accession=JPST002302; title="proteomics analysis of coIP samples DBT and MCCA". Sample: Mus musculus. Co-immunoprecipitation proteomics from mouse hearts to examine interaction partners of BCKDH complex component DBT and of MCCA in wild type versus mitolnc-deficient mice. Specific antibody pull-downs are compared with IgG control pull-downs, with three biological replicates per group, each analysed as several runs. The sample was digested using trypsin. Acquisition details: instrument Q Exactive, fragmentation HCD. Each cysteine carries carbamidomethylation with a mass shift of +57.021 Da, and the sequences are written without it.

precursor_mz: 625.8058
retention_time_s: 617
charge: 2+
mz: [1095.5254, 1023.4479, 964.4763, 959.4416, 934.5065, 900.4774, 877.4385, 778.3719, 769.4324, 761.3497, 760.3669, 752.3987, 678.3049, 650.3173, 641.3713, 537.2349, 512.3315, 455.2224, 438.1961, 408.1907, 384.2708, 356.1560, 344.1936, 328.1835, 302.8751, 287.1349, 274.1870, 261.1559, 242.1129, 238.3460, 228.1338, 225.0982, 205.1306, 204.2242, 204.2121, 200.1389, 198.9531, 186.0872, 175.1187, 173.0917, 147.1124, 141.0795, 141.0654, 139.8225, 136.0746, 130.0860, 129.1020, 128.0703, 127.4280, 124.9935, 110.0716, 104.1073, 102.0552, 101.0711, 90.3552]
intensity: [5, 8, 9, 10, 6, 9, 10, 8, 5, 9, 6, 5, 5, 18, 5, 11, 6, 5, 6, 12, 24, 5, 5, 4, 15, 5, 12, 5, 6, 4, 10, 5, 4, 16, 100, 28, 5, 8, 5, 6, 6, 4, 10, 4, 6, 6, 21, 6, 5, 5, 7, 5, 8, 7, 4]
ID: GGATSVQIEM(+15.99)NK
Certainty: 99%
Mods: oxidation on M10; Molecular formula: C50H87N15O20S; Bonds covered: 9 of 11; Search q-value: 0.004; Residues the ladder does not order: G1-A3
Ion assignments:
- immonium Q, 101.0711
- immonium E, 102.0552
- y1-H2O, 129.1020
- y1-NH3, 130.0860
- y1, 147.1124
- b3, 186.0872
- y2, 261.1559
- b4, 287.1349
- y3-CH4SO, 344.1936
- b5-H2O, 356.1560
- y3, 408.1907
- b6-H2O, 455.2224
- y4, 537.2349
- y5, 650.3173
- y6-H2O, 760.3669
- y6-NH3, 761.3497
- y6, 778.3719
- y7, 877.4385
- y8-CH4SO, 900.4774
- y8, 964.4763